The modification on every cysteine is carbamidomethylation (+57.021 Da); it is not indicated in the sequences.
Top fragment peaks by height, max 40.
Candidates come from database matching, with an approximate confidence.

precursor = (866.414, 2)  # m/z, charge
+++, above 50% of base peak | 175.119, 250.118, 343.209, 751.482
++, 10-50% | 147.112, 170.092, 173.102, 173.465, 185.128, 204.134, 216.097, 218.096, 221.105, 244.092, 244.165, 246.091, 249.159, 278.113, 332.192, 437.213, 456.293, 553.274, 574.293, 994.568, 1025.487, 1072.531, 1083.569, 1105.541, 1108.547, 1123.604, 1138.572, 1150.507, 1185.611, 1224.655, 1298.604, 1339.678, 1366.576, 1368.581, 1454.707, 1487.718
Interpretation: NYDDTENEPVVLPAR, 0.99
Modified residues: none
Molecular formula: C74H114N20O28
Explained intensity: 45%
Bond coverage: 9 of 14
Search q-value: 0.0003
Neutral mass: 1730.813 Da
Residues whose order the peaks leave open: N1-Y2, N7-E8, P9-V11, P13-A14
Labelled peaks:
ion	m/z
y1	175.119
EN-CO internal	216.097
EN internal	244.092
a2	250.118
b2	278.113
y3	343.209
y4	456.293
y7	751.482
y9	994.568
y10	1123.604
y11	1224.655
y12	1339.678
y13	1454.707

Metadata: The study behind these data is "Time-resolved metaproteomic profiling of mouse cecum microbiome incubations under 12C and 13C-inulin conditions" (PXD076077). Digested with trypsin. Acquired on Orbitrap Fusion with HCD.